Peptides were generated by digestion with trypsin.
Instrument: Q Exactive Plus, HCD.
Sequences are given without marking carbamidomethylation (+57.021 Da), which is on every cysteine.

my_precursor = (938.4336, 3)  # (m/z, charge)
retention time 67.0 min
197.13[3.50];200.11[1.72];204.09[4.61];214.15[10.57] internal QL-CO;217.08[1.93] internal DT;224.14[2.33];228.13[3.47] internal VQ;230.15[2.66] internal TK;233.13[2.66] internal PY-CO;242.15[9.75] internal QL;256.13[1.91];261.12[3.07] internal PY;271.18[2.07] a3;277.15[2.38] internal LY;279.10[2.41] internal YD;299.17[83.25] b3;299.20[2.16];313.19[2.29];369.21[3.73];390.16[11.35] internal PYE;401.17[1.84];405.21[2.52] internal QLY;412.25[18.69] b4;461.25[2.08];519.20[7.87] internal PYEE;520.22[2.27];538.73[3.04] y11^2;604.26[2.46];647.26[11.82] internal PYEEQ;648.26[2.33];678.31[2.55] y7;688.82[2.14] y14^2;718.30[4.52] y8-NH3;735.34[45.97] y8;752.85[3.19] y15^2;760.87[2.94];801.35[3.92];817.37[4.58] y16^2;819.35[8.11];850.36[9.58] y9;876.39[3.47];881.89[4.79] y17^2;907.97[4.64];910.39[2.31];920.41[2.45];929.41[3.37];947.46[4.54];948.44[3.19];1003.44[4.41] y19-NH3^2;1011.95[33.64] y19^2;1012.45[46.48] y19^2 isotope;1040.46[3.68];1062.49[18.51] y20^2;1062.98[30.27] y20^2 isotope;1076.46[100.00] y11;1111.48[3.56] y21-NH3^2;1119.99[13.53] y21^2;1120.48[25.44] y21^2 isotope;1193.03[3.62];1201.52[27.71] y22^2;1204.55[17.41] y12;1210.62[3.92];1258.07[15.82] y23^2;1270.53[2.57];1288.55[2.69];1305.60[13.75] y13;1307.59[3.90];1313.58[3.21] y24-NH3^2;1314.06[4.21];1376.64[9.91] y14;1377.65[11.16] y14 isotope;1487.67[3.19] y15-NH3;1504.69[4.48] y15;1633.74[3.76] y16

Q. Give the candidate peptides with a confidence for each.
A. AVQLYDTPYEEQATKPEDGGSSGQSR - high

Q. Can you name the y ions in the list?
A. y7, y8, y9, y11, y12, y13, y14, y15, y16, y17, y19, y20, y21, y22 and y23.

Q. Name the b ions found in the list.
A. b3 and b4.

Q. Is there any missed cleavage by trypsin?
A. Missed sites: 0.

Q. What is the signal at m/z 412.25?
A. m/z 412.25 corresponds to b4, i.e. the first 4 residues (AVQL), charge 1+.